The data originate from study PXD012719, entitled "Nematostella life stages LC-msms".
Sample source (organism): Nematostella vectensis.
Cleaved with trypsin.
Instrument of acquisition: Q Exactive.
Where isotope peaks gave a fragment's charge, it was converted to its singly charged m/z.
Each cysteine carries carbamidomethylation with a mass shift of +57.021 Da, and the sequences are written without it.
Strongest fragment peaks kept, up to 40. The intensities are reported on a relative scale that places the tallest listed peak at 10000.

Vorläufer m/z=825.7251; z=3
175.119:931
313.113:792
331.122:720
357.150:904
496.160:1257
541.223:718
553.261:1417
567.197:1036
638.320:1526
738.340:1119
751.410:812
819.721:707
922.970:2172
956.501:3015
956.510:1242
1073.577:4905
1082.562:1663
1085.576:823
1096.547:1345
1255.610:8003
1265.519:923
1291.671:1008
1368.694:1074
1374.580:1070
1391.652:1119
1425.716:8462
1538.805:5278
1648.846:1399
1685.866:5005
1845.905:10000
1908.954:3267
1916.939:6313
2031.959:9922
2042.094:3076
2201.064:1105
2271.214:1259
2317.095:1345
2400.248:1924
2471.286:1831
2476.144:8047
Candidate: SADGLDACFIGIPSDAGASNRPGAR
Confidence in the match: very strong
Calculated mass: 2474.1608 Da
Precursor error: -3.0 ppm
Share of listed intensity explained: 57%
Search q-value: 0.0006
Organism: Nematostella vectensis
Observed mass: 2474.153 Da
Assigned peaks: y18 at 1845.905, y20 at 2031.959, y15 at 1425.716, y13 at 1255.610, y19 at 1916.939, y16 at 1538.805, y17 at 1685.866, y10 at 956.501, y23 at 2317.095, y14 at 1368.694, y1 at 175.119, b4-H2O at 313.113, b4 at 331.122, b6-H2O at 541.223, p-H2O^3+ at 819.721